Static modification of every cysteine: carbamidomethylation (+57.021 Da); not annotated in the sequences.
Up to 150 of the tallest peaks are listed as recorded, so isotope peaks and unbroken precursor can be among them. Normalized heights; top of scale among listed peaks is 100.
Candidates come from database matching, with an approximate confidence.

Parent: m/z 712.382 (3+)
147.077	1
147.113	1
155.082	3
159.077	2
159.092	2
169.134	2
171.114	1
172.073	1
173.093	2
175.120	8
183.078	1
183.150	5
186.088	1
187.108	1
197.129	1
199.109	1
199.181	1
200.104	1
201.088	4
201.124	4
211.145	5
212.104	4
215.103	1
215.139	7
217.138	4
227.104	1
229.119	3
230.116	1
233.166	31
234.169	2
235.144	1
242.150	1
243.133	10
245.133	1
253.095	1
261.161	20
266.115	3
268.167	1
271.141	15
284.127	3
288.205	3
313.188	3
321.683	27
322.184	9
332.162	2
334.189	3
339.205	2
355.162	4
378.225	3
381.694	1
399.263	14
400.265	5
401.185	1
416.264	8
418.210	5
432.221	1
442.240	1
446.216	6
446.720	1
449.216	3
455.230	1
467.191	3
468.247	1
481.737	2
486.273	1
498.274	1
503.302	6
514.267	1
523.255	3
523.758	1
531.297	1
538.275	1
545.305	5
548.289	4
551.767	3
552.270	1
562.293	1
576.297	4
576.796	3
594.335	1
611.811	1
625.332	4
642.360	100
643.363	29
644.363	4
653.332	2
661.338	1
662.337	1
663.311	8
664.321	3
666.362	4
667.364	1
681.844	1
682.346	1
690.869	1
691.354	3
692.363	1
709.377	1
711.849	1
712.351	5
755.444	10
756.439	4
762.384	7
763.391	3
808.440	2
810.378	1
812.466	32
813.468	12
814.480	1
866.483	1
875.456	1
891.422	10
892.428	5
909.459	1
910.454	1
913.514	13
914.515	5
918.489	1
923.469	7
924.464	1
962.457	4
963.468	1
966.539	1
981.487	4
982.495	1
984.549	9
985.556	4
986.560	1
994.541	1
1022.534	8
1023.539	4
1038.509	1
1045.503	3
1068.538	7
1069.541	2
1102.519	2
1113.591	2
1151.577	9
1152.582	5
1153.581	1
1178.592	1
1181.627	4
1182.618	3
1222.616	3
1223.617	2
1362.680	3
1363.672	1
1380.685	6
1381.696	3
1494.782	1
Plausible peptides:
1. LFPVHDVDVEATGLPEQIR, probability 0.99
Molecular formula: C96H151N25O30 | Matched intensity: 70% | Bonds covered: 14 of 18 | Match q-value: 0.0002 | From protein: Protein transport protein Sec24C (NEMVEDRAFT_v1g103120, A7S3D9) | Location: 790-808 | Measured neutral mass: 2134.124 Da | Order not fixed by the main ion series: L1-F2, P3-D6
Labelled peaks:
175.120 y1+
288.205 y2+
416.264 y3+
545.305 y4+
642.360 y5+
321.683 y5++
755.444 y6+
378.225 y6++
812.466 y7+
913.514 y8+
984.549 y9+
1113.591 y10+
261.161 b2+
709.377 b6+
808.440 b7+
923.469 b8+
1022.534 b9+
1151.577 b10+
576.297 b10++
1222.616 b11+
611.811 b11++
1380.685 b13+
625.332 y5-NH3+
966.539 y9-H2O+
691.354 b6-H2O+
653.332 b12-H2O++
1362.680 b13-H2O+
681.844 b13-H2O++
233.166 a2+
994.541 a9+
155.082 internal AT-H2O
159.077 internal TG
169.134 internal PV-CO
171.114 internal GL
173.093 internal AT
183.078 internal EA-H2O
183.150 internal LP-CO
187.108 internal DV-CO
197.129 internal PV
199.109 internal PE-CO
201.088 internal EA
201.124 internal VE-CO
211.145 internal LP
212.104 internal ATG-H2O
215.103 internal DV
227.104 internal PE
229.119 internal VE
230.116 internal ATG
242.150 internal QI
253.095 internal HD
268.167 internal GLP
334.189 internal PVH
355.162 internal PEQ
449.216 internal PVHD
467.191 internal HDVD
468.247 internal LPEQ
548.289 internal PVHDV
663.311 internal PVHDVD
234.169 a2+ isotope
322.184 y5++ isotope
576.796 b10++ isotope
643.363 y5+ isotope
644.363 y5+ 2nd isotope
664.321 internal PVHDVD isotope
682.346 b13-H2O++ isotope
692.363 b6-H2O+ isotope
813.468 y7+ isotope
914.515 y8+ isotope
985.556 y9+ isotope
986.560 y9+ 2nd isotope
1023.539 b9+ isotope
1152.582 b10+ isotope
1153.581 b10+ 2nd isotope
1223.617 b11+ isotope
1363.672 b13-H2O+ isotope
1381.696 b13+ isotope

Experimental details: This sample is of Nematostella vectensis origin. Sample conditions: material: whole polyps (3 females pooled); strain: North Carolina population; treatment: control (20 °C, normal conditions). Cleavage enzyme: trypsin. Instrument used: Q Exactive. Fragmentation used: HCD.